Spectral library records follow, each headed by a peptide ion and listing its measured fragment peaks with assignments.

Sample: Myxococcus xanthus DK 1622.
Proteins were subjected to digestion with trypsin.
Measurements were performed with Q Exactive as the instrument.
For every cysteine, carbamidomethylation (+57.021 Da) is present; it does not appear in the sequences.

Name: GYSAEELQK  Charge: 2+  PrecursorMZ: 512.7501
72.082	17	?
84.045	10	E-18 immonium
84.081	58	K-17 immonium
86.097	28	L/I immonium
90.056	5	?
97.227	5	?
101.071	10	Q immonium
102.055	5	E immonium
110.072	8	?
115.087	4	?
120.081	10	?
129.102	41	y1-18
130.086	18	y1-17
131.081	4	internal SA-28
136.076	70	Y immonium
143.081	4	?
143.118	9	?
147.113	26	y1
157.134	5	?
159.077	4	internal SA
175.119	8	?
179.048	4	?
193.097	100	a2
221.092	19	b2
226.118	4	?
227.476	3	?
240.134	4	?
242.150	4	internal LQ
257.159	3	y2-18
258.145	5	y2-17
262.140	9	?
275.171	11	y2
388.257	5	y3
517.297	4	y4
634.338	4	?
646.338	13	y5
717.373	9	y6
781.407	5	?
804.405	28	y7
896.438	5	?
How sure: 99%

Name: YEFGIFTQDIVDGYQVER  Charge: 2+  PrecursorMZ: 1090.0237
155.082	8	?
175.119	29	y1
265.118	30	a2
290.186	9	?
293.113	62	b2
298.139	9	?
304.161	15	y2
318.182	26	internal FGI
334.140	12	internal EFG
361.177	11	?
401.220	12	?
403.229	13	y3
440.179	13	b3
447.225	7	internal EFGI
497.203	32	b4
531.286	15	y4
565.269	8	?
582.292	26	a5
610.289	16	b5
694.352	8	y5
729.365	7	?
751.373	79	y6
817.385	8	?
866.399	50	y7
918.434	15	?
965.469	49	y8
1078.556	38	y9
1193.578	48	y10
1304.615	12	y11-17
1321.638	33	y11
1328.647	21	?
1329.659	23	?
1405.659	9	y12-17
1422.687	71	y12
1552.744	12	?
1569.751	100	y13
1629.807	11	?
1630.798	16	?
1682.839	11	y14
1739.873	15	y15
How sure: 99%

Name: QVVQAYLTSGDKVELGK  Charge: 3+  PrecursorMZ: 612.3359
129.102	44	y1-18
136.076	71	Y immonium
147.113	26	y1
175.119	21	?
182.129	29	?
183.113	68	?
200.139	74	a2
204.134	40	y2
210.124	25	b2-18
211.108	19	b2-17
228.134	66	b2
231.113	28	?
234.145	25	?
235.107	20	internal AY
249.123	77	?
259.075	30	?
259.107	21	?
277.118	53	?
299.172	21	internal VQA
317.219	24	y3
371.239	21	?
372.158	24	?
427.197	21	?
508.288	38	b5-18
517.283	28	y10(2+)
556.358	21	?
573.824	23	y11(2+)
606.330	31	precursor-18(3+)
648.319	49	?
671.357	43	b6-18
690.873	33	y13(2+)
746.390	33	y14-17(2+)
761.402	26	?
786.408	28	?
845.472	27	y8
848.435	100	?
932.505	47	y9
947.503	38	?
1033.555	69	y10
1146.633	29	y11
How sure: 99%

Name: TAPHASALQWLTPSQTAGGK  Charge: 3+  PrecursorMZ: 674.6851
145.097	8	a2
147.113	9	y1
157.098	10	?
159.092	100	W immonium
166.061	15	?
173.129	15	?
175.119	9	?
215.139	14	internal LT
219.116	7	?
223.156	8	?
234.124	12	?
235.120	15	internal PH
251.150	35	?
261.157	8	y3
272.176	9	?
304.133	16	?
332.193	10	y4
373.196	27	y8(2+)
423.721	8	y9(2+)
433.241	12	y5
443.260	8	?
448.256	14	?
478.240	8	b5
532.269	8	b10(2+)
618.299	8	b7-18
636.311	14	b7
648.333	18	y7
703.350	8	?
703.847	19	?
705.368	13	?
745.384	96	y8
749.395	21	b8
846.431	60	y9
859.457	8	?
877.453	60	b9
959.520	15	y10
1063.533	17	b10
1096.636	10	?
1097.640	49	?
1145.593	8	y11
How sure: 99%